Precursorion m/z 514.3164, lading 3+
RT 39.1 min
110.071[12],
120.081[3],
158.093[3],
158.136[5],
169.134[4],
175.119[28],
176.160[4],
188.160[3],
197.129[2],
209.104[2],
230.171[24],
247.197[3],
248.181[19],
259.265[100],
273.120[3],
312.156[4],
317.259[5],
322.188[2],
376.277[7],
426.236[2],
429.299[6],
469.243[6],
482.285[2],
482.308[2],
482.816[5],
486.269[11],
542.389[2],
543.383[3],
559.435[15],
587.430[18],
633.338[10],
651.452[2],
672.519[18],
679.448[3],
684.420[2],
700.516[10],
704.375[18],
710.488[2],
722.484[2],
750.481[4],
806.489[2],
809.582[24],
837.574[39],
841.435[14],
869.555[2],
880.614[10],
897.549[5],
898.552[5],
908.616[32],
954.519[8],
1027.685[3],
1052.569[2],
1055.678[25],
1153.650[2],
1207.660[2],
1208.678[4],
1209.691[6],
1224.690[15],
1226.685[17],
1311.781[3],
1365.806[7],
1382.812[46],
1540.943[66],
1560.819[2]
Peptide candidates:
  [+229.1629]-K[+229.1629]IHAFPVDR | very strong
Modified residues: a TMT 6/10/11-plex tag on the N-terminus and a TMT 6/10/11-plex tag on K1
Formula: C66[13C]8H119N17[15N]2O16
Calculated monoisotopic mass: 1539.9291 Da
Mass error: -1.1 ppm
Cleavages seen: 6 of 8
Protein: 1-acyl-sn-glycerol-3-phosphate acyltransferase (plsC, O07584)
Position in protein: 77-85
Species: Bacillus subtilis
Observed mass: 1539.927 Da
Order not fixed by the main ion series: P6-D8
Fragment ions: 110.071 = imm H | 120.081 = imm F | 158.093 = y1-NH3 | 169.134 = int PV-CO | 175.119 = y1 | 197.129 = int PV | 209.104 = int HA | 230.171 = intact tag | 273.120 = y2-NH3 | 312.156 = int PVD | 322.188 = int IHA | 469.243 = y4-NH3 | 486.269 = y4 | 559.435 = a1 | 587.430 = b1 | 633.338 = y5 | 672.519 = a2 | 700.516 = b2 | 704.375 = y6 | 809.582 = a3 | 837.574 = b3 | 841.435 = y7 | 880.614 = a4 | 908.616 = b4 | 954.519 = y8 | 1027.685 = a5 | 1055.678 = b5 | 1540.943 = parent

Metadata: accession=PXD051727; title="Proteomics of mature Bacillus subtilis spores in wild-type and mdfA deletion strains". Species of origin: Bacillus subtilis PY79. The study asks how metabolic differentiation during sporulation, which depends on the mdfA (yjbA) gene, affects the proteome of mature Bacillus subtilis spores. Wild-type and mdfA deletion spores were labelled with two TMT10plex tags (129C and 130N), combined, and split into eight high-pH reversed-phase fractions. Experimental condition: strain: PY79; material: mature spores; extract: high pH reversed-phase peptide fraction; fraction: 7. Enzyme: trypsin. These spectra were measured on Orbitrap Fusion.